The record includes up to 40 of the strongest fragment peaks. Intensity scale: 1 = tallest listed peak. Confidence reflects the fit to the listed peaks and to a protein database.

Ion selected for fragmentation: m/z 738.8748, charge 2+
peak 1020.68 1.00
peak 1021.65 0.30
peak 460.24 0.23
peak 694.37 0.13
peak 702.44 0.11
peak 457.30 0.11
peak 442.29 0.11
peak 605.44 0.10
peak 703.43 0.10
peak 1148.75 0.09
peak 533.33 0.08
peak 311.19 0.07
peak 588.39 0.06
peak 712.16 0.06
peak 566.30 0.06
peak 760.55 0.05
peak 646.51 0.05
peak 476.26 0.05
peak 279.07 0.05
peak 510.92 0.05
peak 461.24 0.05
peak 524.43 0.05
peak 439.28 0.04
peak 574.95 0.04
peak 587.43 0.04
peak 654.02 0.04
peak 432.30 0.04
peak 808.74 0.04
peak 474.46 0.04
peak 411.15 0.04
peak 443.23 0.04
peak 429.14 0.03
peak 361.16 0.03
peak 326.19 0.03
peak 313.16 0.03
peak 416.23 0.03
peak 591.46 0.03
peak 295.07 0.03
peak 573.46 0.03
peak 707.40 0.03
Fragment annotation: 533.33 = y4, 646.51 = y5, 760.55 = y6, 1020.68 = y8, 510.92 = y8++, 1148.75 = y9, 574.95 = y9++, 654.02 = y11++, 457.30 = b5, 439.28 = b5-H2O, 1021.65 = y8 isotope
Peptide matches:
- GLSAQPYNLD(+57.02)SVR | 0.70

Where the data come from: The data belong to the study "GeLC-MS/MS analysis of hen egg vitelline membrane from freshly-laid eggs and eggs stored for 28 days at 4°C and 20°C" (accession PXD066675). Source species: Gallus gallus. The study asks how the proteome of the hen egg vitelline membrane changes during 28 days of egg storage at 4 °C and at 20 °C. Membranes from freshly laid eggs and from stored eggs were pooled (six pools of four eggs per condition) and analysed by label-free GeLC-MS/MS in technical triplicate. Experimental condition: strain: Lohmann Tradition laying hens; material: egg vitelline membrane; time: 28 days storage; treatment: storage at 4 °C. Digestion enzyme: trypsin. Note that the instrument was LTQ Orbitrap Velos. Low-resolution MS/MS; allow 0.5 m/z on fragment masses.